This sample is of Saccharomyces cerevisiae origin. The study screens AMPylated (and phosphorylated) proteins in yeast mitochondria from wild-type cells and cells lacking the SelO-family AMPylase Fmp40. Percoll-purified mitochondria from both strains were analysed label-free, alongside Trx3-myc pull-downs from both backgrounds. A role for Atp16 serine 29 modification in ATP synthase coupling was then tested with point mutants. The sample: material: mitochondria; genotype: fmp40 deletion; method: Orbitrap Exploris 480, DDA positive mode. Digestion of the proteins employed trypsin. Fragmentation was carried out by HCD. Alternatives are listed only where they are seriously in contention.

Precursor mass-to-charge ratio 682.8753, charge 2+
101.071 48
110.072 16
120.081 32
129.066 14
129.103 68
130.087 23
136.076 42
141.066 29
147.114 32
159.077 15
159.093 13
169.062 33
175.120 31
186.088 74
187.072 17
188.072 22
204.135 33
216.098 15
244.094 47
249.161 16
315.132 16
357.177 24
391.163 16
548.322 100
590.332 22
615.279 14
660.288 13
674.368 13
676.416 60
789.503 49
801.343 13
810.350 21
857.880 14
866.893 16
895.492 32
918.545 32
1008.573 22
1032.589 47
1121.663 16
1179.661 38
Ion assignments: 101.071: imm. Q, 120.081: imm. F, 136.076: imm. Y, 169.062: b2-NH3, 175.120: y1, 186.088: b2, 216.098: internal NE-CO, 244.094: internal NE, 357.177: internal NEI, 391.163: internal FNE, 548.322: y4, 590.332: y9++, 676.416: y5, 789.503: y6, 918.545: y7, 1032.589: y8, 1179.661: y9
Best hit: GQFNEIKPYLR - 99%
Theoretical neutral mass: 1363.7248 Da; Precursor error: +8.2 ppm; Intensity explained: 59%; Backbone bonds with an ion: 7 of 10; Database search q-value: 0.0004; Termini: one end was not made by the enzyme; Order not shown by the fragments: G1-Q2, P8-L10